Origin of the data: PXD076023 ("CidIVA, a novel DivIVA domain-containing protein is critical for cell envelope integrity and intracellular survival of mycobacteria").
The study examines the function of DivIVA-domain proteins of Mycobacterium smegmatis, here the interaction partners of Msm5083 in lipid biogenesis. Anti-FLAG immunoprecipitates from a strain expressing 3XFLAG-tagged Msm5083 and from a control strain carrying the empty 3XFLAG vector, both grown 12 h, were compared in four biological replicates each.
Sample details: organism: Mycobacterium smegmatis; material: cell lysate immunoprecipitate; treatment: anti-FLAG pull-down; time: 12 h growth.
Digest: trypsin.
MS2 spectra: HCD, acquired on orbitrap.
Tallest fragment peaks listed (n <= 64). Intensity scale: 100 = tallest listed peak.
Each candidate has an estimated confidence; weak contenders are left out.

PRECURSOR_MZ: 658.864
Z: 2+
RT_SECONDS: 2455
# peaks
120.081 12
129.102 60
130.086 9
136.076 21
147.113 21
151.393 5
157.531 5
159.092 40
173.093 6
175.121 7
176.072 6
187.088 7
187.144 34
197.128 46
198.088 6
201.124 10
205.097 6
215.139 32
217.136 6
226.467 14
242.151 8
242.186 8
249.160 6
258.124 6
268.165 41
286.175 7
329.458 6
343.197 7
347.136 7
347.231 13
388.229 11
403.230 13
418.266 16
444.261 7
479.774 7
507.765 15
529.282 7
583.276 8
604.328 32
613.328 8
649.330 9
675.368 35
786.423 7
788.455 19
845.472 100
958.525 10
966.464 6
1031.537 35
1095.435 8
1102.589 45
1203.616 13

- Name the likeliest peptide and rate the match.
    ITAWGLAGEASLK, firm, 99%

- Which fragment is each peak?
  y1 = 147.113, y3 = 347.231, y4 = 418.266, y6 = 604.328, y7 = 675.368, y8 = 788.455, y9 = 845.472, y10 = 1031.537, y11 = 1102.589, y12 = 1203.616, b2 = 215.139, b3 = 286.175, b5 = 529.282, y1-18 = 129.102, y1-17 = 130.086, y2-18 = 242.186, y10-17(2+) = 507.765, b2-18 = 197.128, b3-18 = 268.165, a2 = 187.144, int TA = 173.093, int SL = 201.124, int GLA = 242.151, int AW = 258.124, imm. W = 159.092

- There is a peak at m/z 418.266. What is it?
  The peak at m/z 418.266 is y4: the last 4 residues (ASLK), charge 1+.

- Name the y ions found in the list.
  y1, y3, y4, y6, y7, y8, y9, y10, y11 and y12.

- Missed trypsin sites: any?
  None.

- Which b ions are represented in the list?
  b2, b3 and b5.